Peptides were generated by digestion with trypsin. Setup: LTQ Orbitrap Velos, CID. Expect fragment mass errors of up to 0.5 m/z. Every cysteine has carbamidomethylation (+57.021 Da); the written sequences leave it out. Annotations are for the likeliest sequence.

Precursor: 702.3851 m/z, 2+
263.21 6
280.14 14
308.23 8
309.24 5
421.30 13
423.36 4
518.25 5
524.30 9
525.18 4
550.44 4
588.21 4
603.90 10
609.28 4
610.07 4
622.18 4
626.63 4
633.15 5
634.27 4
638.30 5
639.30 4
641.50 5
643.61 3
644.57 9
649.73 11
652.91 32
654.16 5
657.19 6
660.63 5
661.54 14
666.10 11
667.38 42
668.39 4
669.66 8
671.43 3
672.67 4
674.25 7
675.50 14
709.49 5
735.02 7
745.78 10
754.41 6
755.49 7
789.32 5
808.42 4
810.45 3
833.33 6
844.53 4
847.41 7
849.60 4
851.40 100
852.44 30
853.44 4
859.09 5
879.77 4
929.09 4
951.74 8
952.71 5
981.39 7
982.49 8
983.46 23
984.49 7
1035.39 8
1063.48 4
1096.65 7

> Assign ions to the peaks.
280.14 a2; 308.23 b2; 421.30 b3; 423.36 y3; 524.30 y4; 754.41 y6; 833.33 y7-H2O; 851.40 y7; 852.44 y7 isotope; 981.39 b8; 983.46 y8; 984.49 y8 isotope; 1096.65 y9

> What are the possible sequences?
CFIK(+4)PTETLER(+6) 99%

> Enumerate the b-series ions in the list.
b2, b3 and b8.

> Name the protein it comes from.
Protein CLEC16A (CLEC16A, Q2KHT3), residues 364 to 374.

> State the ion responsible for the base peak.
m/z 851.40, ion y7, the last 7 residues (PTETLER), charge 1+.

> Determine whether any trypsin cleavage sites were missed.
No missed cleavages.